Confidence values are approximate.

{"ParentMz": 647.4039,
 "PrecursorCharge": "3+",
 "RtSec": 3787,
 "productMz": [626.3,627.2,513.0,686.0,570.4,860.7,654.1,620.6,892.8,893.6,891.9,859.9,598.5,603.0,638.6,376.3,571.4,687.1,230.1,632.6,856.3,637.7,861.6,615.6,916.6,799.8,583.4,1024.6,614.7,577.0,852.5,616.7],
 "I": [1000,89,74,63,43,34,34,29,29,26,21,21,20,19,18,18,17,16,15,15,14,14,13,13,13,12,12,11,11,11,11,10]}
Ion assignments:
570.4	y3
513.0	y5^2
686.0	b8^2
571.4	y3+i
Peptide: (+229.16)-LGM(+15.99)LQQPK(+229.16)PPK(+229.16)
Reliability: highly likely
Monoisotopic mass: 1939.1897 Da; Precursor error: +0.1 ppm; Bonds covered: 2 of 10; Organism: Synechococcus elongatus; Stretches of unproven order: L1-Q6, P7-K8, P9-K11

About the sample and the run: Organism of origin: Synechococcus elongatus PCC 7942 = FACHB-805. Conditions of this sample: strain: PCC 7942; time: dusk; extract: insoluble pellet fraction. The digesting enzyme was trypsin. Spectra were acquired by CID fragmentation; the instrument was Orbitrap Fusion Lumos. Fragment m/z values are accurate only to about 0.5.